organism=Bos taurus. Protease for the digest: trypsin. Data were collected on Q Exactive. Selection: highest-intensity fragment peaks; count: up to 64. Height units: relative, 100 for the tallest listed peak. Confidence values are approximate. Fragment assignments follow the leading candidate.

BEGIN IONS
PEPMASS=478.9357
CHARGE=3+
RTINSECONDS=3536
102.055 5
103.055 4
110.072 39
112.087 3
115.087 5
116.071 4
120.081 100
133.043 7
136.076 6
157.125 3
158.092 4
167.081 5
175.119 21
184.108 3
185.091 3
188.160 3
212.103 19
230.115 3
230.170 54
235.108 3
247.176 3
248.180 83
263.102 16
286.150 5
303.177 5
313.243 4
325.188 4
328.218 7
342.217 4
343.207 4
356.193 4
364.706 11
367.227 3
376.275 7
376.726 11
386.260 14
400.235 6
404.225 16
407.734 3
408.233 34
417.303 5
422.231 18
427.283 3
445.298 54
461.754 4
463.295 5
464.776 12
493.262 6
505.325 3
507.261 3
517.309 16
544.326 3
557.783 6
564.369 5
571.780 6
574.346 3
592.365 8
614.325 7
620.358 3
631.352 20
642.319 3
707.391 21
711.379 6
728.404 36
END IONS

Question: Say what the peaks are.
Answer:
175.119 y1
303.177 y2
404.225 y3
517.309 y4
631.352 y5
728.404 y6
364.706 y6^2+
445.298 b2
592.365 b3
707.391 b4
158.092 y1-NH3
286.150 y2-NH3
614.325 y5-NH3
711.379 y6-NH3
356.193 y6-NH3^2+
427.283 b2-H2O
417.303 a2
564.369 a3
184.108 internal PN-CO
212.103 internal PN
230.115 internal TQ
235.108 internal FD-CO
263.102 internal FD
325.188 internal PNL
620.358 internal K(tmt)FD
112.087 imm R-NH3
120.081 imm F
230.170 intact tag

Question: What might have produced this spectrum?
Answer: SK(tmt)FDPNLTQR
Estimated probability: 99%

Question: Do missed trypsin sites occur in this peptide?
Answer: 1, C-terminal to K2.